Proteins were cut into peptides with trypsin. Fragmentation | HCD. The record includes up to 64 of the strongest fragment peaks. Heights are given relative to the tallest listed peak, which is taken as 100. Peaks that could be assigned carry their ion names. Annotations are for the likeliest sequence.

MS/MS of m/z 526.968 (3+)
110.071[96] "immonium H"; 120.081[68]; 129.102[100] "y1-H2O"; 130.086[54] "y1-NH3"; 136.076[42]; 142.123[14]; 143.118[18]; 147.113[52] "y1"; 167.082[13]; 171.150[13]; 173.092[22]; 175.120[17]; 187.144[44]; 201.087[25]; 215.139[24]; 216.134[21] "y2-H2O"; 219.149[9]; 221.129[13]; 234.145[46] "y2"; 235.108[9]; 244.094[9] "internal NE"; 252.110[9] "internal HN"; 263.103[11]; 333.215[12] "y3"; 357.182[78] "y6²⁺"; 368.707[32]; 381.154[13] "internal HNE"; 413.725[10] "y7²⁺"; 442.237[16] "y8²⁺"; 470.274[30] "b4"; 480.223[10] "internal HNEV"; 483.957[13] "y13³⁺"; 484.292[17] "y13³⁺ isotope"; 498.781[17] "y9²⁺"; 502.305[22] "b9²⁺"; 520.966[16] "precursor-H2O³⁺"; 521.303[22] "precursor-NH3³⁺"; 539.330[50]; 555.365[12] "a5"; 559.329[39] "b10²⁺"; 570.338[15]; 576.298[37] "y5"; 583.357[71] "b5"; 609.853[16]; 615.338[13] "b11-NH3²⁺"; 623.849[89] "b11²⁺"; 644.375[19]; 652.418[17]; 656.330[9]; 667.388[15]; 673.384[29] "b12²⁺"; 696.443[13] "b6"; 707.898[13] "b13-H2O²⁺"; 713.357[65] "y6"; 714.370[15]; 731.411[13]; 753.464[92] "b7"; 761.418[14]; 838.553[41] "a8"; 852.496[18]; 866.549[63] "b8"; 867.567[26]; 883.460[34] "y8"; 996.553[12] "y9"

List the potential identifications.
ERLAILGIHNEVSK (0.99)